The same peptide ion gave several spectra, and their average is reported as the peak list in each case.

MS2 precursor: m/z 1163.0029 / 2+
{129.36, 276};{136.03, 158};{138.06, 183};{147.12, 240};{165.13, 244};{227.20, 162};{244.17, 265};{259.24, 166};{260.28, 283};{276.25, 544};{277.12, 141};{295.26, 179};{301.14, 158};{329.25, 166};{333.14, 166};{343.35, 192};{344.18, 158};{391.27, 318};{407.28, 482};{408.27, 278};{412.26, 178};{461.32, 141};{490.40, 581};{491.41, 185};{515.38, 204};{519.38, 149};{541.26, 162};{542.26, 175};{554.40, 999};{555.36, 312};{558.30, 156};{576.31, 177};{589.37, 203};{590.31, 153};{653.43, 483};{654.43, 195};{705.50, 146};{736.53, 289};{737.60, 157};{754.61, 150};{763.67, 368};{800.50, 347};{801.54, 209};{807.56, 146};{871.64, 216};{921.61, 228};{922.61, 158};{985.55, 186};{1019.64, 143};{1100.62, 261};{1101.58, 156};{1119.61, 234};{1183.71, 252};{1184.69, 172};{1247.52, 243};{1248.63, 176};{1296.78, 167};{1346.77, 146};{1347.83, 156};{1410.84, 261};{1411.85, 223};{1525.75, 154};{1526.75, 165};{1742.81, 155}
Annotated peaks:
* 147.12 = y(1) +K
* 260.28 = y(2) +I
* 407.28 = y(3) +M(ox)
* 554.40 = y(4) +F
* 653.43 = y(5) +V
* 800.50 = y(6) +F
* 871.64 = y(7) +A
* 985.55 = y(8) +N
* 1100.62 = y(9) +D
* 1247.52 = y(10) +M(ox)
* 276.25 = b(2) +FQ
* 391.27 = b(3) +D
* 519.38 = b(4) +Q
* 576.31 = b(5) +G
* 1525.75 = b(14)
* 259.24 = b(2)-NH3
* 558.30 = b(5)-H2O
* 555.36 = y(4) isotope
* 654.43 = y(5) isotope
* 801.54 = y(6) isotope
* 1101.58 = y(9) isotope
* 1248.63 = y(10) isotope
* 1526.75 = b(14) isotope
Best hit: FQDQGC(cam)DGGLM(ox)DNAFVFM(ox)IK
Match confidence: firm, 99%
Competing matches: none
Elemental formula: C100H149N25O33S3
Theoretical neutral mass: 2323.9912 Da
Residues whose order the peaks leave open: F1-Q2, C6-L10

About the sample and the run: The sample analysed here came from Zea mays. Fragmentation method: HCD. Fragments were measured at unit resolution, so match them within 0.5 m/z.